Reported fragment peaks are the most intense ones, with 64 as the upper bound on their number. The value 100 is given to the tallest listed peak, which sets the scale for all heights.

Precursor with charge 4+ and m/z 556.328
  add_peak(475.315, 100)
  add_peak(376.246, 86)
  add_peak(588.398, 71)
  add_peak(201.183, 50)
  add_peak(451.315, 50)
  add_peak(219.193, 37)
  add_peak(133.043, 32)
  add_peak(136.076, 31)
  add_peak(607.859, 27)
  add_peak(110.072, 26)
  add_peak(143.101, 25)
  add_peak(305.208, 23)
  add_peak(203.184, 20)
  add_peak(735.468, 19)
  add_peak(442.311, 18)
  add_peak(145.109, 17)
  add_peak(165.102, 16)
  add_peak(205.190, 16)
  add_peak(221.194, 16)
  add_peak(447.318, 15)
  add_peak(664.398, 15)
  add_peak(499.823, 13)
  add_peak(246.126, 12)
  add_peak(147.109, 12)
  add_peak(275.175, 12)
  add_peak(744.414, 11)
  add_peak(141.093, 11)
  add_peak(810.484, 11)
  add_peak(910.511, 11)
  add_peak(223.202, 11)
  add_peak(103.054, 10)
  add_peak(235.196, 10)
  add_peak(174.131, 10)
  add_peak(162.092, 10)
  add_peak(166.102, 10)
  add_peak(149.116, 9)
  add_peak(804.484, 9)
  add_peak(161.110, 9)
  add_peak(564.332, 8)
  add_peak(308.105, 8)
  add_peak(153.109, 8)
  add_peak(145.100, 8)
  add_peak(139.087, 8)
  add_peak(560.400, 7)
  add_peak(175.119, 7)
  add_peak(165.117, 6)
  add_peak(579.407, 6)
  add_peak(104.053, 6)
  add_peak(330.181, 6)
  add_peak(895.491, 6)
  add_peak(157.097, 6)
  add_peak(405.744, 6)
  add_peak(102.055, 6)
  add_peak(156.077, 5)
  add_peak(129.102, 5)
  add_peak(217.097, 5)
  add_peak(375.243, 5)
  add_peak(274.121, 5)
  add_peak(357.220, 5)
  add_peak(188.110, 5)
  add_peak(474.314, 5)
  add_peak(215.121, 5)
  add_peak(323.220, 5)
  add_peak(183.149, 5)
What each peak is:
imm E 102.055
imm C(cam) 133.043
int(C(+57.02)L-CO) 246.126
int(C(+57.02)L) 274.121
cleaved tag 305.208
int(FC(+57.02)) 308.105
b(1) 376.246
y(2)++ 442.311
a(2) 447.318
y(1) 451.315
b(2) 475.315
y(3)++ 499.823
a(3) 560.400
b(3) 588.398
y(5)++ 607.859
y(6)++ 664.398
b(4) 735.468
y(7)++ 744.414
b(5) 895.491
Possible peptides: {"(+304.21)-AVLFC(+57.02)LSEDK(+304.21)K(+304.21)": "99%"}
Modifications: an iTRAQ 8-plex tag on the N-terminus, carbamidomethylation on C5, an iTRAQ 8-plex tag on K10 and an iTRAQ 8-plex tag on K11 | Formula: C79[13C]21H168N23[15N]3O27S | Explained intensity: 50% | Cleavages seen: 9 of 10 | Precursor neutral mass: 2221.283 Da | Order taken from the database: S7-E8

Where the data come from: The digesting enzyme was trypsin. Data were collected on Q Exactive.